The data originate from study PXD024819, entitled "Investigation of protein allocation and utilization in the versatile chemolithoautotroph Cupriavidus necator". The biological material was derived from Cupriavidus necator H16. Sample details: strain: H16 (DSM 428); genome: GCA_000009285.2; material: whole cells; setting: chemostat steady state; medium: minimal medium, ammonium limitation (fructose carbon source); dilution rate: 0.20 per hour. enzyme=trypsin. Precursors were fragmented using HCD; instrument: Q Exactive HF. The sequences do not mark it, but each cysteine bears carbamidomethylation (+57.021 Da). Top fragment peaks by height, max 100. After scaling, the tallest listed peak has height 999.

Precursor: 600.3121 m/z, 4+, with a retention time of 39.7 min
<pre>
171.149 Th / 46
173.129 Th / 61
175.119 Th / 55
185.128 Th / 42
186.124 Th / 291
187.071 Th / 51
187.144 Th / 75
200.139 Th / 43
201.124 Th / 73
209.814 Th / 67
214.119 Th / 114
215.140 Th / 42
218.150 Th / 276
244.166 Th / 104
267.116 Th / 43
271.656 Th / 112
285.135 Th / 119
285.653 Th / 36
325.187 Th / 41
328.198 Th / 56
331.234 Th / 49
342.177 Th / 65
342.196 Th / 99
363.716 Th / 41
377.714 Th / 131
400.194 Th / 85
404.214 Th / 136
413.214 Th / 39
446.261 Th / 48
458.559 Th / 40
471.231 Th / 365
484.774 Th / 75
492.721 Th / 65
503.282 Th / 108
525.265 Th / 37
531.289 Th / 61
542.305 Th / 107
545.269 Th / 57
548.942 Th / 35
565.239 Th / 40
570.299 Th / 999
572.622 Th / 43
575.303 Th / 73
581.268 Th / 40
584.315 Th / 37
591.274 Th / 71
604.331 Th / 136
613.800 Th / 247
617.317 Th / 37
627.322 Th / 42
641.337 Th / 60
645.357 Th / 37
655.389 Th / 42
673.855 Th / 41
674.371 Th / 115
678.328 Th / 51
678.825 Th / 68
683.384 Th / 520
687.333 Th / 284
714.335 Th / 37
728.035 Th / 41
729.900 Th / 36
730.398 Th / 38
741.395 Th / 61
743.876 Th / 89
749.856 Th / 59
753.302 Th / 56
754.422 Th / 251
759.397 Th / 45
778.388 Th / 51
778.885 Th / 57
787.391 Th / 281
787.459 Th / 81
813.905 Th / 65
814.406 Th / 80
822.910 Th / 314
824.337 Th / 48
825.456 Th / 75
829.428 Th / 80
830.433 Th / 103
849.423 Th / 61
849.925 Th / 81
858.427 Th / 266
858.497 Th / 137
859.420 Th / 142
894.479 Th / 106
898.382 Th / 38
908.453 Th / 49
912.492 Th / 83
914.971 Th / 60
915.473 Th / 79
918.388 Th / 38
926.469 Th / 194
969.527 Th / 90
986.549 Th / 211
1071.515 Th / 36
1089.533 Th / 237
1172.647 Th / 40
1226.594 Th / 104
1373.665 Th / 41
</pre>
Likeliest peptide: GRADAVLAASIFHYGQHTVGEAK
How sure: 99%
Also possible: none
Molecular formula: C106H164N32O32
Precursor mass error: +0.1 ppm
Share of listed intensity explained: 68%
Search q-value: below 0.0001
Source protein: Imidazole glycerol phosphate synthase subunit HisF (hisF, Q0K693)
Species: Cupriavidus necator
Precursor neutral mass: 2397.219 Da
Order not fixed by the main ion series: G1-D4, G15-Q16, G20-E21, A22-K23
Labelled peaks:
185.128	int. LA
187.071	int. AD
200.139	y2-H2O
201.124	y2-NH3
218.150	y2
285.135	int. FH
285.653	b6++
342.196	b7++
377.714	b8++
400.194	b4
404.214	y4
458.559	y12+++
471.231	b5
503.282	y5
525.265	y14+++
542.305	a6
545.269	y10++
548.942	y15+++
570.299	b6
572.622	y16+++
604.331	y6
613.800	y11++
655.389	a7
678.328	y12-H2O++
678.825	y12-NH3++
683.384	b7
687.333	y12++
741.395	y7
743.876	y13++
754.422	b8
778.388	y14-H2O++
778.885	y14-NH3++
787.391	y14++
813.905	y15-H2O++
814.406	y15-H2O++ isotope
822.910	y15++
825.456	b9
829.428	b16++
849.423	y16-H2O++
849.925	y16-H2O++ isotope
858.427	y16++
894.479	b10-H2O
908.453	y9-H2O
912.492	b10
914.971	y17++
915.473	y17++ isotope
926.469	y9
1071.515	y10-H2O
1089.533	y10
1172.647	b12
1226.594	y11
1373.665	y12